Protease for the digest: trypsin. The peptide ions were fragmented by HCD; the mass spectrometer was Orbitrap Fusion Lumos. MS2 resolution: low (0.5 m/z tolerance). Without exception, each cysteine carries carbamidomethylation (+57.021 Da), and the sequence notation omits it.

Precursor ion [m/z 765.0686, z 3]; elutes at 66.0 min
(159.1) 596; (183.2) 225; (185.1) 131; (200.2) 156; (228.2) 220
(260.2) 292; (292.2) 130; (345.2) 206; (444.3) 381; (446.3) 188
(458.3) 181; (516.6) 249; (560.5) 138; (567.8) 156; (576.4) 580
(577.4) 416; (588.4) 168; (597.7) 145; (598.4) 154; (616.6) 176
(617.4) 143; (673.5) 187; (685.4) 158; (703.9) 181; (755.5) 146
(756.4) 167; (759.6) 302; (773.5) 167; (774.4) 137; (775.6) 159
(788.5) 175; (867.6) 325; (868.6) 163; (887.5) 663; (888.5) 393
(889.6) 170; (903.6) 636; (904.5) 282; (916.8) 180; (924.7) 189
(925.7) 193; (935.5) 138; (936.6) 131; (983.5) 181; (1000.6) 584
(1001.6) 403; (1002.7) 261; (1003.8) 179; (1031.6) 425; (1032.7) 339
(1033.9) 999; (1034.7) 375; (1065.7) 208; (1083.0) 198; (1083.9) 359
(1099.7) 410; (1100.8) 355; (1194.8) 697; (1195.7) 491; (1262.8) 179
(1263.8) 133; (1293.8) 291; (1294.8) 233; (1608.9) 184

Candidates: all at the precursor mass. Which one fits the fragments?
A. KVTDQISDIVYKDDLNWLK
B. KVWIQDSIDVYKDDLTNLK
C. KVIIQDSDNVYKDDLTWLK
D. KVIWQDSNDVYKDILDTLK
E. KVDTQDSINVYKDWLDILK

Answer: A
b and y ions matched in the spectrum: 25 for A, 6 for B, 10 for C, 4 for D and 14 for E.

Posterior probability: 0.90
Annotation:
159.1 → W immonium
228.2 → b(2)
260.2 → y(2)
444.3 → b(4)
446.3 → y(3)
516.6 → y(8) 2+
560.5 → y(4)
673.5 → y(5)
685.4 → b(6)
703.9 → y(11) 2+
755.5 → b(7)-NH3
788.5 → y(6)
867.6 → b(15) 2+
887.5 → b(8)
888.5 → b(8) 13C
903.6 → y(7)
904.5 → y(7) 13C
916.8 → y(15)-H2O 2+
924.7 → b(16) 2+
925.7 → y(15) 2+
1000.6 → b(9)
1001.6 → b(9) 13C
1031.6 → y(8)
1032.7 → y(8) 13C
1033.9 → y(17) 2+
1083.0 → y(18) 2+
1099.7 → b(10)
1100.8 → b(10) 13C
1194.8 → y(9)
1195.7 → y(9) 13C
1262.8 → b(11)
1263.8 → b(11) 13C
1293.8 → y(10)
1294.8 → y(10) 13C
1608.9 → y(13)